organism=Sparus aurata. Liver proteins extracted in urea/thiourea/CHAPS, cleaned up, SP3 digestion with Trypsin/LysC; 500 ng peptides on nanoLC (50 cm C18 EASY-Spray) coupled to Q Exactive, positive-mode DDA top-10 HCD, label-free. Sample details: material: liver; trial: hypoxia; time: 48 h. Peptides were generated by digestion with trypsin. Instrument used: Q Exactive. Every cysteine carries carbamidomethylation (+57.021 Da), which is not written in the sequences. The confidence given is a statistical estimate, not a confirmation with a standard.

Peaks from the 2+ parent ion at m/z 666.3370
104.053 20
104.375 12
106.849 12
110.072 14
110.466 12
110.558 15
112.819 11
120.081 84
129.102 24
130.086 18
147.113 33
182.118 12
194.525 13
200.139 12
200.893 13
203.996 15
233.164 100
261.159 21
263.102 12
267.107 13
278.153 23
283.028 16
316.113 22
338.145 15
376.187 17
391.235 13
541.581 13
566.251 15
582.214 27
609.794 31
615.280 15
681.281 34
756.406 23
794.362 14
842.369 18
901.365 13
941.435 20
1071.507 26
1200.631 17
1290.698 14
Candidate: LFDEAHEVIMK, 0.99
Modifications: none
Chemical formula: C60H94N14O18S
Monoisotopic mass: 1330.6591 Da
Precursor error: +0.2 ppm
Intensity explained: 64%
Bond coverage: 8 of 10
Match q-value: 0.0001
From protein: glutathione transferase (gstt1a, A0A671X715)
Order not fixed by the main ion series: E4-A5, H6-E7
Explained peaks: immonium M = 104.053, immonium H = 110.072, immonium F = 120.081, y1-H2O = 129.102, y1-NH3 = 130.086, y1 = 147.113, a2 = 233.164, b2 = 261.159, int. FD = 263.102, int. HE = 267.107, y2 = 278.153, int. DEA = 316.113, int. EAH = 338.145, b3 = 376.187, y3 = 391.235, y10(2+) = 609.794, y6 = 756.406, b7 = 842.369, b8 = 941.435, y9 = 1071.507